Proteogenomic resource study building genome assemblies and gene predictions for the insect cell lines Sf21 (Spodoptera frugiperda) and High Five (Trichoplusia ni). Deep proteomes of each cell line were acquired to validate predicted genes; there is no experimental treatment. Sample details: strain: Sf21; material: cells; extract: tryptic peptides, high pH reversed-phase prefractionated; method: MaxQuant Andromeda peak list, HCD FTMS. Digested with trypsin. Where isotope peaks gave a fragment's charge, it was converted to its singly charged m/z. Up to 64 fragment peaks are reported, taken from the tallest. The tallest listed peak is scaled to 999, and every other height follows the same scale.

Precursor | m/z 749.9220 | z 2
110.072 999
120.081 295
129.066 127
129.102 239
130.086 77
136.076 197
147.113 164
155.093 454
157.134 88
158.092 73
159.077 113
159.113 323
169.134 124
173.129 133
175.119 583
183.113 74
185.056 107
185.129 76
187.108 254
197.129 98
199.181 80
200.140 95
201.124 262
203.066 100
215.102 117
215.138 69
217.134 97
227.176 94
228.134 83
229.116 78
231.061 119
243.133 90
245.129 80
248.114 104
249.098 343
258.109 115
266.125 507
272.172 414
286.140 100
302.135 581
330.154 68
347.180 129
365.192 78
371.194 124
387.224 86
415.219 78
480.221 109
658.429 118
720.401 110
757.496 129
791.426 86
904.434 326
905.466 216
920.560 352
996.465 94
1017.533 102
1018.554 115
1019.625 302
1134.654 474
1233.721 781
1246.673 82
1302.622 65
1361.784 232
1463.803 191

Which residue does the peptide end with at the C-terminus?
Arginine, symbol R.

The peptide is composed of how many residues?
Residues: 13.

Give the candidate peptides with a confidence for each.
HQVDVYVLSVLAR
Posterior probability: 0.99

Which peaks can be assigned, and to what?
m/z 110.07: immonium H
m/z 136.08: immonium Y
m/z 157.13: int LA-CO
m/z 158.09: y1-NH3+
m/z 159.11: int SV-CO
m/z 173.13: int LS-CO
m/z 175.12: y1+
m/z 183.11: int LS-H2O
m/z 185.13: int LA
m/z 187.11: int SV
m/z 200.14: int QV-CO
m/z 201.12: int LS
m/z 215.10: int VD
m/z 228.13: int QV
m/z 248.11: b2-H2O+
m/z 249.10: b2-NH3+
m/z 266.13: b2+
m/z 347.18: b3-H2O+
m/z 365.19: b3+
m/z 480.22: b4+
m/z 658.43: y6+
m/z 757.50: y7+
m/z 920.56: y8+
m/z 1019.63: y9+
m/z 1134.65: y10+
m/z 1233.72: y11+
m/z 1361.78: y12+

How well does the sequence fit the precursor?
Referenced to the computed m/z of 749.9225, the error is -0.6 ppm.